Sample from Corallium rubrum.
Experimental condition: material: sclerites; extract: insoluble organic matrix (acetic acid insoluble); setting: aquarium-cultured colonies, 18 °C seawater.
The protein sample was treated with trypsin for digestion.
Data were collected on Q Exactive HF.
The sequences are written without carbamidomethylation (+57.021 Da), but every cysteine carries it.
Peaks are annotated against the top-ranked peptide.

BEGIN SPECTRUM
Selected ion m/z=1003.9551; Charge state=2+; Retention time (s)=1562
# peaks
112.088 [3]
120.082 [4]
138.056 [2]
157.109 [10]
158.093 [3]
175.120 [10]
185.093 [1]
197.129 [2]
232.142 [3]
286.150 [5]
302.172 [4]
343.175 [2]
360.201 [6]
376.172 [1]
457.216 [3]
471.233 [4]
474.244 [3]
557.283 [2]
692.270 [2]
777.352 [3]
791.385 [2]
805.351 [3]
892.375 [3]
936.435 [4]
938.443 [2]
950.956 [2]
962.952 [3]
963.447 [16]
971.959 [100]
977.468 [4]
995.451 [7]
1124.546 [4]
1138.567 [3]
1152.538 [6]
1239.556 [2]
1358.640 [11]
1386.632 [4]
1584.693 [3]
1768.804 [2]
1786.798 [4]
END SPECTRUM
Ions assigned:
175.120 y1 +R
232.142 y2 +G
360.201 y3 +Q
474.244 y4 +N
692.270 b5
805.351 b6 +I
892.375 b7 +S
1152.538 b9 +IF
1239.556 b10 +S
1386.632 b11 +F
157.109 y1-H2O
158.093 y1-NH3
343.175 y3-NH3
457.216 y4-NH3
557.283 y5-CH4SO
791.385 y7-CH4SO
1138.567 y10-CH4SO
1786.798 y15-CH4SO
1768.804 b15-CH4SO
777.352 a6
1124.546 a9
1358.640 a11
971.959 precursor-CH4SO²⁺
995.451 precursor-NH3²⁺
112.088 imm(R-NH3)
120.082 imm(F)
First choice: RQCSCISIFSFM(ox)NQGR [99%]
Modifications: oxidation on M12; Theoretical neutral mass: 2005.8921 Da; Bonds covered: 10 of 15; Source protein: Scleritin (I1VRM5); Protein positions: 89-104; Stretches of unproven order: R1-C5, I8-F9